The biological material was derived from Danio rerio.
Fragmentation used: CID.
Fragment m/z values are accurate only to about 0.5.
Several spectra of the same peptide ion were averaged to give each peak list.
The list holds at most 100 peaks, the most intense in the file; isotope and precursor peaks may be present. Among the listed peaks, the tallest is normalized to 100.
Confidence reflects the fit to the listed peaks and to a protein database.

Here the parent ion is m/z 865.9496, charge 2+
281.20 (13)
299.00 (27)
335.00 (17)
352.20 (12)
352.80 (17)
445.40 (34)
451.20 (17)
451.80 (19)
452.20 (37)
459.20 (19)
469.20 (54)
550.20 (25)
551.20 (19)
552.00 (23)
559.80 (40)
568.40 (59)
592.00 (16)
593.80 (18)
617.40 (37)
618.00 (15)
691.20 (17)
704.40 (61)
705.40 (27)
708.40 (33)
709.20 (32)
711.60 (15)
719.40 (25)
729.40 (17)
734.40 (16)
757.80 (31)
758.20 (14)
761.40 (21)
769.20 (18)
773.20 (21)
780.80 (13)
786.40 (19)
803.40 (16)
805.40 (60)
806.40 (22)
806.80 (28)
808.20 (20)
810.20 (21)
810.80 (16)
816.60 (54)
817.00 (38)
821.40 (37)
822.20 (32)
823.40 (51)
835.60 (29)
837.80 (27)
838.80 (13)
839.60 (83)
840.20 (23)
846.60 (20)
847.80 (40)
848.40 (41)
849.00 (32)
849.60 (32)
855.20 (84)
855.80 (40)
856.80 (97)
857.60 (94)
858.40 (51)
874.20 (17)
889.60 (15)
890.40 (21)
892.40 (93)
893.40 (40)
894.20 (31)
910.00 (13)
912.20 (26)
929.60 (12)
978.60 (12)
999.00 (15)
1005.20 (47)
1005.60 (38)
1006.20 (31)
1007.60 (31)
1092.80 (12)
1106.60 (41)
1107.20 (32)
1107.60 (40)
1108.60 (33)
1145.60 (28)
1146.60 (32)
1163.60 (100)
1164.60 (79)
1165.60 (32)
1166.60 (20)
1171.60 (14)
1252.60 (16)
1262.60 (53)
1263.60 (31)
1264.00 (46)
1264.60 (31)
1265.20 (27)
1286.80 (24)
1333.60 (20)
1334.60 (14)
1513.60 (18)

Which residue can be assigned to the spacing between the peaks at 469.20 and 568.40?
The gap amounts to 99.20; the matching residue is valine (V) at residue mass 99.07.

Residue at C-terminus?
Lysine, i.e. K.

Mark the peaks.
1163.60: y12; 856.80: precursor-H2O 2+; 892.40: y9; 839.60: b9; 1164.60: y12 isotope; 704.40: y7; 805.40: y8; 568.40: b6; 469.20: b5; 816.60: y17 2+; 1262.60: y13; 1106.60: y11; 893.40: y9 isotope; 1005.60: y10; 617.40: y6; 452.20: b5-NH3; 445.40: y4; 708.40: b8-H2O; 1263.60: y13 isotope; 1145.60: y12-H2O; 705.40: y7 isotope; 806.40: y8 isotope; 1333.60: y14; 451.20: b5-H2O; 1171.60: b13; 1334.60: y14 isotope

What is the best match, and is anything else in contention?
VPNSAVGTLSTSGDNLAK
Confidence: 99%

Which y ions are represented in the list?
y4, y6, y7, y8, y9, y10, y11, y12, y13, y14 and y17.

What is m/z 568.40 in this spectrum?
That's b6 at m/z 568.40, in other words the first 6 residues (VPNSAV), charge 1+.